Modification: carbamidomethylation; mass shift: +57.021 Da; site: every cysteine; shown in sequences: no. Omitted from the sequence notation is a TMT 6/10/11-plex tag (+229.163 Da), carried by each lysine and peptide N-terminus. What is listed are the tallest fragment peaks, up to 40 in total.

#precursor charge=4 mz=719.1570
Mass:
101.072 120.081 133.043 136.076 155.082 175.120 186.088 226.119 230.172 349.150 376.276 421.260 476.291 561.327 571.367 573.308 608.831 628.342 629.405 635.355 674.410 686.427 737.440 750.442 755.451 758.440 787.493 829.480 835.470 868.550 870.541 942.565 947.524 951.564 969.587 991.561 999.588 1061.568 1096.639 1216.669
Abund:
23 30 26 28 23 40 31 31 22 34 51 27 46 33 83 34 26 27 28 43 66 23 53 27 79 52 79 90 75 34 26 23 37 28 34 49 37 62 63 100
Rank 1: LLDPSITLGQYVQPQGVTVVDFVR
Confidence: 90%
Mods: only the fixed ones | Mass error: +3.0 ppm | Share of listed intensity explained: 51% | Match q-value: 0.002 | Protein match: Elongation factor Ts, mitochondrial (Tsfm, Q9QYU2) | Termini: one end was not made by the enzyme | Order not shown by the fragments: L1-D3, P4-S5, L8-Q13, P14-Q15, G16-V17, T18-V19, V20-D21, F22-V23
Fragment assignments: y11 at 1216.669 | b3 at 571.367 | b5 at 755.451 | y7 at 835.470 | b5-18 at 737.440 | y9 at 991.561 | y5 at 635.355 | y1 at 175.120 | b7 at 969.587 | internal GQY at 349.150 | b6 at 868.550 | internal GQ at 186.088 | internal QP at 226.119 | Imm-F at 120.081 | Imm-Y at 136.076 | b7-18 at 951.564 | y3 at 421.260 | y11^2 at 608.831 | Imm-Q at 101.072 | cleaved tag at 230.172

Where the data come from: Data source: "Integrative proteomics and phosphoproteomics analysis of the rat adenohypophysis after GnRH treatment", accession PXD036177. Sampled organism(s): Rattus norvegicus. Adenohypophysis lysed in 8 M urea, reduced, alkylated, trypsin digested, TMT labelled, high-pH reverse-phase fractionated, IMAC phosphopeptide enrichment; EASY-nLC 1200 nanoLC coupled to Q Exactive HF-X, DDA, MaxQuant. Experimental condition: material: adenohypophysis; multiplexed conditions: negative control and GnRH (gonadorelin) treated. The peptides result from digestion with trypsin. The technique used to fragment the peptides was HCD.